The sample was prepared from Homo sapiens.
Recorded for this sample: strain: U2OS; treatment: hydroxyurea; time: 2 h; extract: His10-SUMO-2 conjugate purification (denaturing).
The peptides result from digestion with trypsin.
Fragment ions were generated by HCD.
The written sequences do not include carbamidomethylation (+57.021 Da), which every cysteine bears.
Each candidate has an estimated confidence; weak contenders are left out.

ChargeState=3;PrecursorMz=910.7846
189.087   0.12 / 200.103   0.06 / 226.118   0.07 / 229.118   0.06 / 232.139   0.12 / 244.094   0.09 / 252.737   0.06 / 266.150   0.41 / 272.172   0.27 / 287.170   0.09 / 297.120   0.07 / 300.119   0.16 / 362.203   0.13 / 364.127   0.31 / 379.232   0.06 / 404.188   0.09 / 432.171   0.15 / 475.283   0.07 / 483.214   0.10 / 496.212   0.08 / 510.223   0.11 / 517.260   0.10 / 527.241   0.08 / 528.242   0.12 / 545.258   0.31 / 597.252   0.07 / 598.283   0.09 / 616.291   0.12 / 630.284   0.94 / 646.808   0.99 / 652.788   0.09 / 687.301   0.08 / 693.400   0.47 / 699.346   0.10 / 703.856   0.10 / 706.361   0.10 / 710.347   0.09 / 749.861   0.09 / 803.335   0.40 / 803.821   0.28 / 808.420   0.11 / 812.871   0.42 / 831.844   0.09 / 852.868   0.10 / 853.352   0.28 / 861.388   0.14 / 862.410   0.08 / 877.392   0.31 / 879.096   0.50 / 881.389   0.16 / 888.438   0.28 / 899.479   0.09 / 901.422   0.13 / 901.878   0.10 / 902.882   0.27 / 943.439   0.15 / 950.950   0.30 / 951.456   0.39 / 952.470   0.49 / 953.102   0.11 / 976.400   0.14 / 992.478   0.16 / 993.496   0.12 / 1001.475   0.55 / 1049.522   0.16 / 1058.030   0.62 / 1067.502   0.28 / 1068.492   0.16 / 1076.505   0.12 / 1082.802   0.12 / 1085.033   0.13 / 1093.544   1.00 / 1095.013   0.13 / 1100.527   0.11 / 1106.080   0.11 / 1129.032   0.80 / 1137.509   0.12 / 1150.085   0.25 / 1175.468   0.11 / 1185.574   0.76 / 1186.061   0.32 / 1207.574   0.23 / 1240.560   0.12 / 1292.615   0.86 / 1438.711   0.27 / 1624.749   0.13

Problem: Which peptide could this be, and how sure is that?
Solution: TSENLALTGVDHSLPQDGSN(deam)AFISQK [strong]

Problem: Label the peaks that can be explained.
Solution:
189.087 b2
300.119 b3-H2O
362.203 y3
432.171 b4
475.283 y4
517.260 a5
527.241 b5-H2O
545.258 b5
598.283 y11²⁺
616.291 b6
646.808 y12²⁺
693.400 y6
808.420 y7
950.950 y18²⁺
951.456 y18²⁺ iso1
952.470 y9
992.478 y19-H2O²⁺
1001.475 y19²⁺
1049.522 y20-NH3²⁺
1058.030 y20²⁺
1067.502 y10
1085.033 y21-NH3²⁺
1093.544 y21²⁺
1150.085 y22²⁺
1292.615 y12
1438.711 b14

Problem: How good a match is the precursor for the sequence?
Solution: Referenced to the computed m/z of 910.7787, the error is +6.4 ppm.

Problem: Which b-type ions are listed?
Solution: b2, b4, b5, b6 and b14.